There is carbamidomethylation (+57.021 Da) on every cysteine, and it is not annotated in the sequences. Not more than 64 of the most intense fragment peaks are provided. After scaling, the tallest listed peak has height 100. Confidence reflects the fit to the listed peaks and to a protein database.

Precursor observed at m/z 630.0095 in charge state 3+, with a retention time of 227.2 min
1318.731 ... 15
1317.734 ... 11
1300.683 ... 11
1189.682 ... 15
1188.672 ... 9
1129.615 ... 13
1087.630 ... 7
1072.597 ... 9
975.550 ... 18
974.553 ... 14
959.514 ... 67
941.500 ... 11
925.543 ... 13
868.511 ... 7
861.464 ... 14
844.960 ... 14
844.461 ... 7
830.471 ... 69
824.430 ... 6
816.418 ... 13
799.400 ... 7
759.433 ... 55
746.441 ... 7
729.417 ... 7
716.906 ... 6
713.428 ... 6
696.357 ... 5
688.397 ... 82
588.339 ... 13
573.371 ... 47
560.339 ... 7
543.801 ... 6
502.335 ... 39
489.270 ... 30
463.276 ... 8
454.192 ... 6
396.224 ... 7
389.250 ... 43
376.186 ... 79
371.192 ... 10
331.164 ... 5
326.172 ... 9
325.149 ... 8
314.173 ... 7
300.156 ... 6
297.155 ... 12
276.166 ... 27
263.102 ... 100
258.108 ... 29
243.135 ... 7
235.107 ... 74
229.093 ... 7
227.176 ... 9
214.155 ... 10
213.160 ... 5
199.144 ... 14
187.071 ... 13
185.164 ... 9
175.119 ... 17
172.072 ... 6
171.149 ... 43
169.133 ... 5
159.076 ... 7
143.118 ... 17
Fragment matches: 175.12 (y1), 276.17 (y2), 389.25 (y3), 502.34 (y4), 573.37 (y5), 688.40 (y6), 759.43 (y7), 830.47 (y8), 959.51 (y9), 1072.60 (y10), 1129.62 (y11), 1300.68 (y13), 263.10 (b2), 376.19 (b3), 489.27 (b4), 588.34 (b5), 816.42 (b8), 941.50 (y9-H2O), 799.40 (b8-NH3), 235.11 (a2), 560.34 (a5), 159.08 (internal AD-CO), 172.07 (internal GN), 185.16 (internal LV-CO), 187.07 (internal AD), 213.16 (internal LV), 227.18 (internal LL), 229.09 (internal GNG), 243.14 (internal LE), 258.11 (internal AAD), 300.16 (internal GLE), 314.17 (internal LEA), 371.19 (internal GLEA)
Ranking:
- DFLLVGNGLEAADALITR (0.99)
Modifications: none | Chemical formula: C84H138N22O27 | Theoretical neutral mass: 1887.0102 Da | Backbone bonds with an ion: 15 of 17 | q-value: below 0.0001 | Measured neutral mass: 1887.007 Da | Order not fixed by the main ion series: D1-F2, G6-N7

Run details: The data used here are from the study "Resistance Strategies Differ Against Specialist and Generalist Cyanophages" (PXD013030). Experimental condition: organism: Synechococcus; treatment: uninfected. Digestion: trypsin. Run on Q Exactive, fragmented with HCD.